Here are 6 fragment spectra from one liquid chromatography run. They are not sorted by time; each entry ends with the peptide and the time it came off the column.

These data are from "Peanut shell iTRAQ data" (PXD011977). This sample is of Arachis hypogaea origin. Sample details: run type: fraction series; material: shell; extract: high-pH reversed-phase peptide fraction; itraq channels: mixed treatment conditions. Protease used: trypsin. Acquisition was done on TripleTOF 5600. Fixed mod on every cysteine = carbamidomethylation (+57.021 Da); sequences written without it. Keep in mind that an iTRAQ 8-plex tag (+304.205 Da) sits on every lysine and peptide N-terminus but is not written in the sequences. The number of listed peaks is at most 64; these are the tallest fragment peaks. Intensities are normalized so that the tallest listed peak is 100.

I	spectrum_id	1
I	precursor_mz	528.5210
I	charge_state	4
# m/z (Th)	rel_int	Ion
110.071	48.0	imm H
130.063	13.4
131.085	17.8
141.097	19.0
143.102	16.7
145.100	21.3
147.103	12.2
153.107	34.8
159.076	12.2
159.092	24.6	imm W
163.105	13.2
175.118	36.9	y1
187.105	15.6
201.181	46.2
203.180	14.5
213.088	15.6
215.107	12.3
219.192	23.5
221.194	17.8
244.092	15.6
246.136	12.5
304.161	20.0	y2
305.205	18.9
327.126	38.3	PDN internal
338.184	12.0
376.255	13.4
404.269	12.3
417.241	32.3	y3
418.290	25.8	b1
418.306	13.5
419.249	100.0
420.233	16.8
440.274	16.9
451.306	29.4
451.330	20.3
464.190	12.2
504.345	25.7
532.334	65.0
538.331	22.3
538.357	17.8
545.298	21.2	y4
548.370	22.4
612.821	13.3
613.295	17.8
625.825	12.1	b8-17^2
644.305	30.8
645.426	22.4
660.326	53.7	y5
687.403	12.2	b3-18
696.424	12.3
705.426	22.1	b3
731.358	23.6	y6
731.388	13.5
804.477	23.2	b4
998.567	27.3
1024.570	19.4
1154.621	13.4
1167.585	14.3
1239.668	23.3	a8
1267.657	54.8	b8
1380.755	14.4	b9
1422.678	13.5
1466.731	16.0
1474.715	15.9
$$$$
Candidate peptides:
  IWTVHPDNIADQLER (prob. 0.99)
tR = 32.7 min

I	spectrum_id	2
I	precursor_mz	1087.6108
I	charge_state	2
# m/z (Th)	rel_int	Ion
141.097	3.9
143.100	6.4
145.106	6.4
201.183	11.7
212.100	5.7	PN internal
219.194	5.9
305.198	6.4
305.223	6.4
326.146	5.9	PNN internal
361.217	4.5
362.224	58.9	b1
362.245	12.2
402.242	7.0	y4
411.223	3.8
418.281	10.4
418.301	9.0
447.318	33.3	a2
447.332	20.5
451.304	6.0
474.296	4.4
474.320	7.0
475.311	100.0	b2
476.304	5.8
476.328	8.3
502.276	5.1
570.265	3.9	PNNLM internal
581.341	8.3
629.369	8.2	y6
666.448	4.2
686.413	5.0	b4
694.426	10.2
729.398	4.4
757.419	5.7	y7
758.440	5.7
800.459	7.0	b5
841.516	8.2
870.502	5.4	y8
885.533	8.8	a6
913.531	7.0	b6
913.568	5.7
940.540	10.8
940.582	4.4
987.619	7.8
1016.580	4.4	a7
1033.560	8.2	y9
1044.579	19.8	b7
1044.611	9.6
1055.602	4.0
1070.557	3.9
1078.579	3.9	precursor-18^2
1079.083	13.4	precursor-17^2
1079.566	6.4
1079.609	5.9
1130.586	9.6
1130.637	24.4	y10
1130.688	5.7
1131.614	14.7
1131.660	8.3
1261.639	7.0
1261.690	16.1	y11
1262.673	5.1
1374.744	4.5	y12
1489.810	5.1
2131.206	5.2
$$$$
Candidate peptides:
  GIPNNLMPYIQQVAVGR (prob. 0.99)
tR = 44.9 min

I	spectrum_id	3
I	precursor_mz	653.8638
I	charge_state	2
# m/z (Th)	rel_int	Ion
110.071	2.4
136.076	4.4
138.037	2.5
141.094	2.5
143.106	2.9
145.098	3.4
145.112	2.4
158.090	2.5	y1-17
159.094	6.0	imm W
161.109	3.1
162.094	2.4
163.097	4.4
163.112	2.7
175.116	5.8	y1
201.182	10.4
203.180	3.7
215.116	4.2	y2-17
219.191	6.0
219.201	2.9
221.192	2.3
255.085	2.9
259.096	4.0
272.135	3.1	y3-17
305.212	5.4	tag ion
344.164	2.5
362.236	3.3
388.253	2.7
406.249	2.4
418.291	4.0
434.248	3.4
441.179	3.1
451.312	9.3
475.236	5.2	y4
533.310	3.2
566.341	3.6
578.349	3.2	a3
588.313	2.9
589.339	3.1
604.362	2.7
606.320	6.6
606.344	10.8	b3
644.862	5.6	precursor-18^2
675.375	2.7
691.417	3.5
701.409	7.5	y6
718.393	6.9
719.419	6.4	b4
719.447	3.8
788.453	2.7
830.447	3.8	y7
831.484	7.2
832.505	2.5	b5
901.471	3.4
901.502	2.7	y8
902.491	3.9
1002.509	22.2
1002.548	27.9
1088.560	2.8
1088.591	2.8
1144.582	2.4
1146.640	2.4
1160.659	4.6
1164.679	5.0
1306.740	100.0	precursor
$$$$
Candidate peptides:
  TAEIIWGGR (prob. 0.99)
tR = 21.9 min

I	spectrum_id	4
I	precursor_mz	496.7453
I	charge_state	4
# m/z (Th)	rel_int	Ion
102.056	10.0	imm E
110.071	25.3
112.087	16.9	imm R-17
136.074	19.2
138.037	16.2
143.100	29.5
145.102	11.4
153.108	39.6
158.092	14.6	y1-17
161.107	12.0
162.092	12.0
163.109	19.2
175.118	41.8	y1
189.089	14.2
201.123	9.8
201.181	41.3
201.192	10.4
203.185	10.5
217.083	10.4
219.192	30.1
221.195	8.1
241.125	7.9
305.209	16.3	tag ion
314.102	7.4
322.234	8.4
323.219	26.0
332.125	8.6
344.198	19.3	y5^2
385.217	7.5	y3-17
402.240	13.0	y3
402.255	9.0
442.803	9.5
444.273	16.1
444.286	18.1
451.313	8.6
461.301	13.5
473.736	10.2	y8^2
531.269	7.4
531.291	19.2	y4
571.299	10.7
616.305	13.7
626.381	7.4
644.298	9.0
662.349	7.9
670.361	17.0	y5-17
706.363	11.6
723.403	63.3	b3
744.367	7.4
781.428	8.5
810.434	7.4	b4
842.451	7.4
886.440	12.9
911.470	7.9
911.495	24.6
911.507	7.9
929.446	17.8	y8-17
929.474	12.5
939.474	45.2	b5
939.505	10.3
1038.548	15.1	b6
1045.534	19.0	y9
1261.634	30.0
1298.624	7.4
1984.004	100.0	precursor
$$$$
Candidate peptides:
  RFDSEVSGDREVQR (prob. 0.99)
tR = 5.5 min

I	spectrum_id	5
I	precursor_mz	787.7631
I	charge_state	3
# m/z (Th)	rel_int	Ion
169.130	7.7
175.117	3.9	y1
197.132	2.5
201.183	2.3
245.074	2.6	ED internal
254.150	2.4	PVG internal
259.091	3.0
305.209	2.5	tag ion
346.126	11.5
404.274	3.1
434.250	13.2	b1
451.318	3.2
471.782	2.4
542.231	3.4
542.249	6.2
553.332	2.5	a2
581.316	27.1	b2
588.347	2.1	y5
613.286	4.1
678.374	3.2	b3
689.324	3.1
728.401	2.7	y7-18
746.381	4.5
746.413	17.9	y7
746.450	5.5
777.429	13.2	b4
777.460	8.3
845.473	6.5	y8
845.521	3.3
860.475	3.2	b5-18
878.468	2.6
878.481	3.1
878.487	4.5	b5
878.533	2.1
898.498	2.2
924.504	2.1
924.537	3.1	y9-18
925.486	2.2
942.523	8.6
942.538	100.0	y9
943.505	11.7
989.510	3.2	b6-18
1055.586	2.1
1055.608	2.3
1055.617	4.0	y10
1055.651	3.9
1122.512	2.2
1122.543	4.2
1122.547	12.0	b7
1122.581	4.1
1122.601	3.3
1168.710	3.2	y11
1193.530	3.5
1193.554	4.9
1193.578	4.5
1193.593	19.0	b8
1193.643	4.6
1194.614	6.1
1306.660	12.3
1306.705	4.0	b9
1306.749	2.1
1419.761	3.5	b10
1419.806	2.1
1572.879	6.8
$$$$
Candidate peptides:
  EFPVTEDALLPVGTSLNVR (prob. 0.99)
tR = 43.0 min

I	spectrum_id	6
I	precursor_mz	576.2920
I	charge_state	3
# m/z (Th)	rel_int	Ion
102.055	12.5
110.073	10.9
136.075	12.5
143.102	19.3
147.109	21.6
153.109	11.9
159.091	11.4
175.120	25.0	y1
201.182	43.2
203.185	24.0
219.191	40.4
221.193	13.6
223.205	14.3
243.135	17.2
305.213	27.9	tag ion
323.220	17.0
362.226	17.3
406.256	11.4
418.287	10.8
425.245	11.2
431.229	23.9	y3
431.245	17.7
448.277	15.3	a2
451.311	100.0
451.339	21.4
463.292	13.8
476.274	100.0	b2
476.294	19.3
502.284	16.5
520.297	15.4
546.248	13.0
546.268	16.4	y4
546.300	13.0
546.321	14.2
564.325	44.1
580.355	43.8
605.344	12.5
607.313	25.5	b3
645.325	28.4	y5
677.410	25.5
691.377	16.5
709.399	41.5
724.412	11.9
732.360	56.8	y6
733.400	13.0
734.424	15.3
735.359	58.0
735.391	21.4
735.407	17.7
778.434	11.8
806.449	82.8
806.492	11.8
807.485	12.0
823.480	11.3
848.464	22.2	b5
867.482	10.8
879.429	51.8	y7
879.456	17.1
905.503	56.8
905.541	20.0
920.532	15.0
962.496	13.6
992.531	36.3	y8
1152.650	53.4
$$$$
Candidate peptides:
  GNMQLFSVDQQR (prob. 0.99)
Likely co-fragmented peptide: TGTLEVIEEK, 3+, precursor 576.32. Ions: b3 564.33, y2 580.36, b4 677.41, y3 709.40, b5 806.45
tR = 20.8 min